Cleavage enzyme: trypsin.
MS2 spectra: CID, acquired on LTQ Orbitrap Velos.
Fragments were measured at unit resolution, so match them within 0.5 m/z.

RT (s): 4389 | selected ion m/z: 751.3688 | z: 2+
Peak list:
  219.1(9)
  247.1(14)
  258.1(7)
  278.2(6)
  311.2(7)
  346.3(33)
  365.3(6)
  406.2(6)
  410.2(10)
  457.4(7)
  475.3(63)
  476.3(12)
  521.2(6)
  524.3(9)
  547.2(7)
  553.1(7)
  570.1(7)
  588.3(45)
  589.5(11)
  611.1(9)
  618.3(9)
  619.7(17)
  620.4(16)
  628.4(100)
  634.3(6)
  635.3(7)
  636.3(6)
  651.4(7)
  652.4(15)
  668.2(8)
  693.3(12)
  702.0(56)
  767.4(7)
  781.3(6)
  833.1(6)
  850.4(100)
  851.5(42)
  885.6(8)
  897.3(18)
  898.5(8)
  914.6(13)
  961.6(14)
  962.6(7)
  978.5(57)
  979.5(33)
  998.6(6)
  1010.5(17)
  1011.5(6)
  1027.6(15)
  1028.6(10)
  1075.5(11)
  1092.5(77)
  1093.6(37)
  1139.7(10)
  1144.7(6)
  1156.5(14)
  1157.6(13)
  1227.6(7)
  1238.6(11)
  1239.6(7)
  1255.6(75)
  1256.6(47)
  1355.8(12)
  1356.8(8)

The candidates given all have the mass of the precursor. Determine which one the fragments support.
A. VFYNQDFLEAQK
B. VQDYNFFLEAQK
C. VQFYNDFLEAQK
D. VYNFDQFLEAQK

The answer is A, VFYNQDFLEAQK. Matched b and y ions by option: 20 for A, 11 for B, 12 for C and 14 for D.

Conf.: 0.99
Ion assignments:
219.1: a2
247.1: b2
258.1: y2-NH3
346.3: y3
410.2: b3
457.4: y4-H2O
475.3: y4
476.3: y4+i
524.3: b4
588.3: y5
589.5: y5+i
628.4: y10²⁺
634.3: b5-H2O
635.3: b5-NH3
652.4: b5
702.0: y11²⁺
767.4: b6
850.4: y7
851.5: y7+i
978.5: y8
979.5: y8+i
1010.5: b8-NH3
1011.5: b8-NH3+i
1027.6: b8
1028.6: b8+i
1075.5: y9-NH3
1092.5: y9
1093.6: y9+i
1156.5: b9
1227.6: b10
1238.6: y10-NH3
1239.6: y10-NH3+i
1255.6: y10
1256.6: y10+i